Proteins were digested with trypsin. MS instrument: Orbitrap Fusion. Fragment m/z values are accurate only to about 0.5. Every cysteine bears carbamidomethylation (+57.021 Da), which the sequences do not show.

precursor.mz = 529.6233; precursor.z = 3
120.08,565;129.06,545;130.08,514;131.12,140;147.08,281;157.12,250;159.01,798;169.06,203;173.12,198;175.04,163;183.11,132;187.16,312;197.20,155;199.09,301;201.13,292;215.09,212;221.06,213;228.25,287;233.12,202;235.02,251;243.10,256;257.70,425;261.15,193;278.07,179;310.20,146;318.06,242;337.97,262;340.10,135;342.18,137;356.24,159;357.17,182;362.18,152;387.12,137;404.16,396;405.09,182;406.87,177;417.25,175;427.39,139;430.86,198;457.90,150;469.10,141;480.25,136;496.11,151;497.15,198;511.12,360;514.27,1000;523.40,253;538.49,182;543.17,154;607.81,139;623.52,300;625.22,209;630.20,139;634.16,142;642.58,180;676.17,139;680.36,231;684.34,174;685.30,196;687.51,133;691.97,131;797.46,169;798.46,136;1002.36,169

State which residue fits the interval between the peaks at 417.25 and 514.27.
That is a gap of 97.02, so it matches proline (P) (residue mass 97.05).

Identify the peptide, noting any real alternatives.
ELILAFAWEPVGNK (confidence 99%)

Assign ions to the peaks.
- 120.08: Imm-F
- 129.06: y1-H2O
- 147.08: y1
- 159.01: Imm-W
- 215.09: a2
- 243.10: b2
- 257.70: y5^2
- 261.15: y2
- 318.06: y3
- 356.24: b3
- 417.25: y4
- 469.10: b4
- 514.27: y5
- 687.51: b6

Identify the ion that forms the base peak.
At m/z 514.27 the ion is y5, which denotes the last 5 residues (PVGNK), charge 1+.

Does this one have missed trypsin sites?
No site was missed.

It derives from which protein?
Eukaryotic translation initiation factor 3 subunit B (eIF3b, Q0E940, Drosophila melanogaster), residues 445 to 458.